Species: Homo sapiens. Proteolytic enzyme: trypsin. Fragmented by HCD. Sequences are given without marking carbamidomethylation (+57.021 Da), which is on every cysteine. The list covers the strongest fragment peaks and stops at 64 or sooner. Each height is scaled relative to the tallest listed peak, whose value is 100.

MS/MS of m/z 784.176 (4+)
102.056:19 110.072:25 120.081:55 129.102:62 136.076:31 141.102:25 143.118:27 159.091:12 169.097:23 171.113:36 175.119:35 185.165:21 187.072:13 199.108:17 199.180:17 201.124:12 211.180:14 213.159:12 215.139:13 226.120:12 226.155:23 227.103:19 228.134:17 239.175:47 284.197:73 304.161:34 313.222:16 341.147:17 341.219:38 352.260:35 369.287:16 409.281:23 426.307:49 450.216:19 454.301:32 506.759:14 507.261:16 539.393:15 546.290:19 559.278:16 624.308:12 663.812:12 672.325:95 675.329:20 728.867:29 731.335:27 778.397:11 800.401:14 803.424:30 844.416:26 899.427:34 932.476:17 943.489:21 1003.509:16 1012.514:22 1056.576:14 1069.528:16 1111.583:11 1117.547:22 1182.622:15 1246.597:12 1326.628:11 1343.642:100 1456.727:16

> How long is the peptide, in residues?
The peptide is 28 residues long.

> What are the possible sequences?
LGLLGLPAPKNDFEIVLPENAEKELEER
Probability correct: 99%

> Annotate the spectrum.
1343.64 y11, 672.33 y11^2, 284.20 b3, 120.08 imm. F, 426.31 a5, 341.22 internal GLLG, 171.11 b2, 175.12 y1, 304.16 y2, 454.30 b5, 803.42 y6, 728.87 y12^2, 143.12 a2, 731.34 internal PKNDFE, 141.10 internal PA-28, 226.16 internal PK, 169.10 internal PA, 1117.55 y9, 185.17 internal IV-28, 675.33 y5, 546.29 y4, 227.10 internal PE, 102.06 imm. E, 199.11 internal PE-28, 932.48 y7, 341.15 internal PEN, 1003.51 y8, 559.28 y9^2, 1456.73 y12, 800.40 y20^3, 1246.60 y10, 213.16 internal IV, 663.81 y11-17^2, 1326.63 y11-17, 778.40 y13^2

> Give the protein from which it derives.
Cell division cycle 5-like protein (CDC5L, Q99459), residues 478 to 505.

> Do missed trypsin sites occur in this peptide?
Missed sites: 2, after K10 and K23.

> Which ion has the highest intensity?
At m/z 1343.642: y11, corresponding to the last 11 residues (PENAEKELEER), charge 1+.